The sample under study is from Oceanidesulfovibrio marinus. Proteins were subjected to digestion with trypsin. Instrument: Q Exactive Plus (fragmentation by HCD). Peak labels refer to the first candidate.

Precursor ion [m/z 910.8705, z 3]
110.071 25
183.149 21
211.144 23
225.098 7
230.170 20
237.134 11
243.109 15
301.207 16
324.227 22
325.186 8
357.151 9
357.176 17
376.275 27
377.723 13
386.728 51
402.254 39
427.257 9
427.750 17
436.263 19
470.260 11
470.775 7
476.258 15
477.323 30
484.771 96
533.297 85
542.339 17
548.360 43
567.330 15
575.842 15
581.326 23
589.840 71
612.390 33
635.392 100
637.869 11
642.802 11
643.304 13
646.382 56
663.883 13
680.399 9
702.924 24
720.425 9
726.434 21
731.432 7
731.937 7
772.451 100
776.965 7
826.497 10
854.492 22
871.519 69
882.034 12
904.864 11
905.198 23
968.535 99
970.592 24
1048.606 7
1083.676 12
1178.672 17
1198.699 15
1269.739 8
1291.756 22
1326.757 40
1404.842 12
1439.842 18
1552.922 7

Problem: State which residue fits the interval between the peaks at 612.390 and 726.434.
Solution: Gap of 114.044 observed, consistent with residue mass 114.043 for asparagine (N).

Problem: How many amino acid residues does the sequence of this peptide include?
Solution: Length: 22 residues.

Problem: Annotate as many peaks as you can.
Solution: imm(H) at 110.071; internal-PI-28 at 183.149; internal-PI at 211.144; internal-HS at 225.098; tag ion at 230.170; internal-VH at 237.134; internal-NQ at 243.109; b1 at 301.207; internal-PLL at 324.227; internal-PIN at 325.186; internal-NQN at 357.151; internal-LGAD at 357.176; y1 at 376.275; y5-18^2 at 377.723; y5^2 at 386.728; b2 at 402.254; y6-18^2 at 427.257; y6-17^2 at 427.750; y6^2 at 436.263; y2 at 477.323; y8^2 at 542.339; y3 at 548.360; b4 at 612.390; y4 at 635.392; y11^2 at 663.883; y12^2 at 720.425; b5 at 726.434; y5 at 772.451; y13^2 at 776.965; a6 at 826.497; b6 at 854.492; y6 at 871.519; y15^2 at 882.034; precursor-18^3 at 904.864; precursor-17^3 at 905.198; b7 at 968.535; y7 at 970.592; b18^2 at 1048.606; y8 at 1083.676; b9 at 1178.672; y9 at 1198.699; y10 at 1269.739; b10 at 1291.756; y11 at 1326.757; b11 at 1404.842; y12 at 1439.842; y13 at 1552.922

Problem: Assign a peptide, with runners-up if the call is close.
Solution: (+229.16)-ATPINQNPLLLGADLVVHSATK(+229.16), probability 99%

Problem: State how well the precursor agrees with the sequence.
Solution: Compared with the calculated m/z (910.8688), the error amounts to +1.9 ppm.